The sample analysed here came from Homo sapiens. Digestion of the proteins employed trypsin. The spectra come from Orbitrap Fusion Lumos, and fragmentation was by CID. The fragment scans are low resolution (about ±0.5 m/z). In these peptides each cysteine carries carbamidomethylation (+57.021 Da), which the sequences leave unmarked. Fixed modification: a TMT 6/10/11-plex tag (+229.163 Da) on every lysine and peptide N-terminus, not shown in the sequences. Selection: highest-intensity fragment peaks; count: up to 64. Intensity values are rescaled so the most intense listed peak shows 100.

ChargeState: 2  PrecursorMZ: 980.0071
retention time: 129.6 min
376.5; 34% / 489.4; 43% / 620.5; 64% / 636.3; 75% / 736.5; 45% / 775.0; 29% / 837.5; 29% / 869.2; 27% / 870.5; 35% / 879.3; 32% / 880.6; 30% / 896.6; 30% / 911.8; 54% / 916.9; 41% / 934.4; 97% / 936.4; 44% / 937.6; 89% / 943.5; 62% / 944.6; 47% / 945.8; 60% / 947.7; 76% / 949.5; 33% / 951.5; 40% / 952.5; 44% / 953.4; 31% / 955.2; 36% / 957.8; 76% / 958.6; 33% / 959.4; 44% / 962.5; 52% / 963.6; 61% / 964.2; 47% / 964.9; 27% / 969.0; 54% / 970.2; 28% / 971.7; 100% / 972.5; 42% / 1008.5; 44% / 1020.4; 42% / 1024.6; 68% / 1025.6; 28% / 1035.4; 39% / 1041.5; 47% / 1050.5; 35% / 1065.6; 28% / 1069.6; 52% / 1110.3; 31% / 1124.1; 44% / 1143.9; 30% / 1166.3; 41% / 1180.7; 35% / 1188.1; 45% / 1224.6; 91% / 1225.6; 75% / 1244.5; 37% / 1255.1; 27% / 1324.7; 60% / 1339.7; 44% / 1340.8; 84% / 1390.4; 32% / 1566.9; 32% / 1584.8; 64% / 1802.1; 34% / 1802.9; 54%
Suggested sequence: YGWVTVECDMLK
How sure: 90%
Chemical formula: C83[13C]8H141N17[15N]2O24S2
Calculated mass: 1958.0047 Da
Cleavages seen: 6 of 11
Protein: Zinc finger C3HC-type protein 1 (ZC3HC1, Q86WB0)
Location: 105-116
Species: Homo sapiens
Neutral mass: 1958.000 Da
Order not fixed by the main ion series: G2-W3, T5-V6, E7-D9, L11-K12
Fragment assignments:
489.4 → y2 +LK
620.5 → y3 +M
1024.6 → y6 +ECD
1224.6 → y8 +TV
1566.9 → y11 +GWV
636.3 → b3 +YGW
1339.7 → b9
775.0 → y11-H2O(2+)
1025.6 → y6 13C
1225.6 → y8 13C